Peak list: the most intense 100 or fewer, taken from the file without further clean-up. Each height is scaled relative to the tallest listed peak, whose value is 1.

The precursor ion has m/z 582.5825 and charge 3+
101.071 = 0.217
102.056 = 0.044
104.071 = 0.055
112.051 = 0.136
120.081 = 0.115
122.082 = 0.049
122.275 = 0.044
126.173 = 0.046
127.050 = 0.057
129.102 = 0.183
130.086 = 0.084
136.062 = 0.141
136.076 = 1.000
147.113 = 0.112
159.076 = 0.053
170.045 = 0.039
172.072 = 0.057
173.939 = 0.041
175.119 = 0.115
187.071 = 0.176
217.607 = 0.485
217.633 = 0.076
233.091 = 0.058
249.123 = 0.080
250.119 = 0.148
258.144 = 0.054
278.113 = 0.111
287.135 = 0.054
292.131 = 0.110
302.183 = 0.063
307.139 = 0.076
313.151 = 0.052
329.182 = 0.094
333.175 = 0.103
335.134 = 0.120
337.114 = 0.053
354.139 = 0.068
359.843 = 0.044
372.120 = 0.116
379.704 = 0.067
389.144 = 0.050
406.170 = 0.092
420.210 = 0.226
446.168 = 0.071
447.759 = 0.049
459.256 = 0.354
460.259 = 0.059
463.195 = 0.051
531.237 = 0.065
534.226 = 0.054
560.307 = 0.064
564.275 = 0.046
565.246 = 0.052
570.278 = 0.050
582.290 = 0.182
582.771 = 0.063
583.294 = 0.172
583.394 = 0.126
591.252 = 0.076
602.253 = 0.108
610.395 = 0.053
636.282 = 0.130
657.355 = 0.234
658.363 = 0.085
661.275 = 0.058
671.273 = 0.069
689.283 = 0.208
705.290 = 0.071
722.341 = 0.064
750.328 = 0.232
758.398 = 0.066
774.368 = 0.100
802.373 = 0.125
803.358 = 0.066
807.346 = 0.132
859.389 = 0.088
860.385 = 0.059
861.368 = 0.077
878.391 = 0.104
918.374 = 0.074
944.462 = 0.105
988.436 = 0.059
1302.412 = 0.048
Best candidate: [Carbamidomethyl]-NYQQNYQNSESGEK - 85%
Chemical formula: C71H104N22O30
Precursor error: -1.8 ppm
Backbone bonds with an ion: 11 of 13
Protein match: Y-box-binding protein 1 (YBX1, P67809)
Protein positions: 157-170
Organism: Homo sapiens
Observed mass: 1744.726 Da
Residues the ladder does not order: S9-E10, G12-E13
Peak annotations: 136.08 immonium Y, 750.33 y_7, 420.21 y_4, 101.07 immonium Q, 129.10 y_1-H2O, 636.28 y_6, 335.13 b_2, 147.11 y_1, 878.39 y_8, 333.18 y_3, 406.17 int(QNY), 130.09 y_1-NH3, 861.37 y_8-NH3, 307.14 a_2, 591.25 b_4, 446.17 b_3-NH3, 705.29 b_5, 531.24 y_5-H2O, 172.07 b_1, 258.14 y_2-H2O, 463.20 b_3, 102.06 immonium E

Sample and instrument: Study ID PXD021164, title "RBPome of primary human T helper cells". The sample originates from Homo sapiens. Recorded for this sample: material: induced regulatory CD4+ T cells; treatment: UV crosslinking; extract: oligo-dT RNA interactome capture eluate, RNase treated. Proteolytic enzyme: trypsin. The instrument was Q Exactive HF, and the fragmentation method was HCD.